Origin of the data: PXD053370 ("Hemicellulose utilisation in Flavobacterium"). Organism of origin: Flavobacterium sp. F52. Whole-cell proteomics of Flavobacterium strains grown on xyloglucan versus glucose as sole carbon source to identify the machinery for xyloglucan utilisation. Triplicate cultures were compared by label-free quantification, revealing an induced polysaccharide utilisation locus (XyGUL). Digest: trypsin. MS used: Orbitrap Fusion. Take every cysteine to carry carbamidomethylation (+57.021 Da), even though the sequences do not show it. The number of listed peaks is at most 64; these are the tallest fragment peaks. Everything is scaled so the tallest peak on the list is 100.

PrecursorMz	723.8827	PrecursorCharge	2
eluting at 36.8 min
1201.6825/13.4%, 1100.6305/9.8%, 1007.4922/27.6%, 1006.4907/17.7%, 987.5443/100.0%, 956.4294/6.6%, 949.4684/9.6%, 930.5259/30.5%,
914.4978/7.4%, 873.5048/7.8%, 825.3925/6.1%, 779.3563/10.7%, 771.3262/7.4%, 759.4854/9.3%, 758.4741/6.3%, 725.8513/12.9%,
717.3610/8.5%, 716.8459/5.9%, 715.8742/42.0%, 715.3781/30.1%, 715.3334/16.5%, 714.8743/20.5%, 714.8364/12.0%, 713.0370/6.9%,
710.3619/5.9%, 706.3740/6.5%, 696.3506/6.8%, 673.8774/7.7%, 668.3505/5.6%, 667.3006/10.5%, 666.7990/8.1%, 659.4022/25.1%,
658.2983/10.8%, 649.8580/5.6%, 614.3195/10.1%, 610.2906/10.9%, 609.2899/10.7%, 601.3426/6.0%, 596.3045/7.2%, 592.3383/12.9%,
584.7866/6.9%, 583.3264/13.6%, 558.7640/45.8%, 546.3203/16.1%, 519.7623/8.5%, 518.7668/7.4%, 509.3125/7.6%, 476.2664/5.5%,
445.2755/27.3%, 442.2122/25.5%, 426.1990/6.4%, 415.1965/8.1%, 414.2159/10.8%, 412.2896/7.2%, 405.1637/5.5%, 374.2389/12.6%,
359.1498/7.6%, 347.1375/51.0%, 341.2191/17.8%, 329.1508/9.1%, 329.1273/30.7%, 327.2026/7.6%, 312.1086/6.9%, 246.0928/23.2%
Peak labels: y3+ (374.2389); y4+ (445.2755); y5+ (546.3203); y6+ (659.4022); y7+ (758.4741); y8+ (873.5048); y9+ (930.5259); y10+ (987.5443); y11+ (1100.6305); y12+ (1201.6825); y12++ (601.3426); b2+ (246.0928); b3+ (347.1375); y12-H2O++ (592.3383); y13-NH3++ (649.8580); b3-H2O+ (329.1273); b4-H2O+ (442.2122); b8-NH3+ (771.3262); p-H2O++ (714.8743); p-NH3++ (715.3781); p-NH3++ M+1 (715.8742)
Candidate: MNTIGGDVLTAINK (99%)
Modifications: none
Precursor error: -2.7 ppm
Matched intensity: 53%
Bonds covered: 10 of 13
Residues the ladder does not order: M1-N2, I12-K14
Looks chimeric with: LGVAVGGLGMDSLEK (2+), giving b4+ (341.2191); y7+ (779.3563); y9+ (949.4684); y10+ (1006.4907)